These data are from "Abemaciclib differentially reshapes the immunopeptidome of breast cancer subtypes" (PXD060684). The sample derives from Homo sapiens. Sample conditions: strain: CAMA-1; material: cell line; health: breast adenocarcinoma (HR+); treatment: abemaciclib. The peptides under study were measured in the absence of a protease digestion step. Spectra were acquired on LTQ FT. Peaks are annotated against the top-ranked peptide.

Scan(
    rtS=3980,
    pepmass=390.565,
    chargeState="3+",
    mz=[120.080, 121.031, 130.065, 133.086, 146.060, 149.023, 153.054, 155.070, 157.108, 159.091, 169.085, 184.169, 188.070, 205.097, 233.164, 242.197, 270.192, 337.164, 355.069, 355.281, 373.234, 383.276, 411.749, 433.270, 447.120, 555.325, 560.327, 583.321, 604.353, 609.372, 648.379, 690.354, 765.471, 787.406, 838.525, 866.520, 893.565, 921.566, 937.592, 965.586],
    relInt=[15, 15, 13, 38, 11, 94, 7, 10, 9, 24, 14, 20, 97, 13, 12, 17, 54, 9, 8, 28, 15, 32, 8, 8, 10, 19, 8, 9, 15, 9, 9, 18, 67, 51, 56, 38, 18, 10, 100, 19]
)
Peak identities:
mz,ion
159.091,immonium W
205.097,y1
242.197,a2
270.192,b2
337.164,y5-NH3²⁺
355.281,a3
383.276,b3
583.321,internal PERTV
609.372,b5
690.354,y5
765.471,b6
787.406,y6
838.525,a7
866.520,b7
937.592,a8
965.586,b8
Putative peptide: RLIPERTVW
Confidence: very high, 99%
Close rivals: -
Cleavages seen: 7 of 8; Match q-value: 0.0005; Measured neutral mass: 1168.673 Da; Stretches of unproven order: R1-L2